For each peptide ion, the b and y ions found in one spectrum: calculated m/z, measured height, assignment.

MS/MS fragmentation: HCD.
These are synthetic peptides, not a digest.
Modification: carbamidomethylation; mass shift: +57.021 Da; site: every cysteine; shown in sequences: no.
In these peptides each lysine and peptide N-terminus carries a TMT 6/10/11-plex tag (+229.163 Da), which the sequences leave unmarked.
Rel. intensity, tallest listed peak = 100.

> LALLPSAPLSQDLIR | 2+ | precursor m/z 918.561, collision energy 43
175.119	23 y1;
288.203	4 y2;
343.254	50 b1;
401.287	36 y3;
414.291	100 b2;
516.314	4 y4;
527.375	68 b3;
640.460	25 b4;
644.373	2 y5;
731.405	2 y6;
824.544	3 b6;
895.581	4 b7;
941.541	6 y8;
1012.579	2 y9;
1099.611	3 y10;
1196.663	26 y11;
1309.747	5 y12;
1422.832	3 y13;
1493.869	3 y14

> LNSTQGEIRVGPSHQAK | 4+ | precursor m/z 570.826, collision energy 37
224.160	2 y2^2;
288.189	3 y3^2;
343.254	7 b1;
356.719	10 y4^2;
376.276	42 y1;
441.268	5 y10^3;
447.313	95 y2;
457.297	10 b2;
477.272	2 y7^2;
544.329	11 b3;
569.311	8 b14^3;
575.371	48 y3;
604.857	2 y9^2;
611.997	21 b15^3;
614.846	7 b9^2;
645.377	10 b4;
646.683	3 y16^3;
661.399	5 y10^2;
664.380	3 b10^2;
692.891	22 b11^2;
741.417	6 b12^2;
754.431	16 y12^2;
773.435	3 b5;
784.933	100 b13^2;
799.462	3 y5;
818.460	8 y13^2;
830.457	4 b6;
853.463	38 b14^2;
868.984	3 y14^2;
959.500	10 b7;
969.521	3 y16^2

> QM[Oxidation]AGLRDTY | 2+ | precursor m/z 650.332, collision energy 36
182.081	22 y1;
283.129	17 y2;
358.229	67 b1;
451.758	7 b6^2;
505.264	15 b2;
509.271	19 b7^2;
554.257	8 y4;
559.795	6 b8^2;
576.301	100 b3;
633.323	27 b4;
667.341	6 y5;
724.362	22 y6;
746.407	14 b5;
795.400	41 y7;
942.435	5 y8

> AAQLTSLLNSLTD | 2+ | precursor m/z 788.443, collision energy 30
235.092	42 y2;
500.303	22 b3;
613.387	14 b4;
714.435	43 b5;
801.467	57 b6;
914.551	100 b7;
1027.635	86 b8;
1141.678	31 b9;
1228.710	27 b10

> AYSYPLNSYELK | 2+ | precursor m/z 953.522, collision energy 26
301.207	29 b1;
376.276	47 y1;
464.271	28 b2;
489.360	25 y2;
551.303	36 b3;
618.402	17 y3;
714.366	78 b4;
781.466	10 y4;
868.498	14 y5;
924.503	14 b6;
982.541	11 y6;
1038.546	10 b7;
1095.625	6 y7;
1192.677	100 y8;
1288.641	6 b9;
1355.741	22 y9;
1417.684	18 b10;
1442.773	24 y10;
1530.768	16 b11;
1605.836	20 y11

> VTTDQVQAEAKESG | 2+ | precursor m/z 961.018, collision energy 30
329.239	59 b1;
430.286	19 b2;
531.334	15 b3;
646.361	100 b4;
649.372	16 y4;
720.409	36 y5;
774.419	26 b5;
815.464	60 b11^2;
849.452	18 y6;
873.488	38 b6;
879.986	98 b12^2;
920.489	32 y7;
923.502	42 b13^2;
1001.547	25 b7;
1048.547	34 y8;
1072.584	13 b8;
1147.616	20 y9;
1201.626	20 b9;
1272.663	8 b10;
1275.674	55 y10;
1390.701	14 y11;
1491.749	13 y12;
1592.797	37 y13

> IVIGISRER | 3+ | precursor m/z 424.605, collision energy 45
175.119	57 y1;
304.162	10 y2;
343.254	100 b1;
415.746	4 y7^2;
442.323	62 b2;
465.280	4 y8^2;
547.295	3 y4;
555.407	10 b3;
612.428	14 b4;
717.400	4 y6;
830.484	3 y7

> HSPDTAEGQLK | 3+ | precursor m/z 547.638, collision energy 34
245.184	5 y2^2;
333.674	25 b4^2;
367.229	15 b1;
376.276	100 y1;
384.198	40 b5^2;
419.716	29 b6^2;
454.261	27 b2;
484.238	25 b7^2;
489.360	79 y2;
512.748	24 b8^2;
576.778	10 b9^2;
617.418	17 y3;
666.341	24 b4;
674.440	51 y4;
767.389	14 b5;
803.482	17 y5;
838.426	16 b6;
967.468	14 b7;
1024.490	9 b8

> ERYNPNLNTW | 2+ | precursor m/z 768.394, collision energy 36
205.097	24 y1;
306.145	19 y2;
359.213	14 b1;
445.240	13 b5^2;
502.262	100 b6^2;
515.314	12 b2;
558.804	35 b7^2;
615.825	84 b8^2;
666.349	11 b9^2;
678.377	8 b3;
792.420	33 b4;
889.473	6 b5;
1003.516	48 b6;
1116.600	17 b7;
1177.575	8 y9;
1230.643	20 b8

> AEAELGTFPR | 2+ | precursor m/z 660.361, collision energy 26
175.119	22 y1;
272.172	37 y2;
301.207	37 b1;
419.240	13 y3;
430.250	59 b2;
577.309	17 y5;
630.330	100 b4;
690.393	100 y6;
743.414	29 b5;
800.435	25 b6;
819.436	17 y7;
890.473	57 y8;
901.483	68 b7;
1019.516	49 y9;
1048.551	74 b8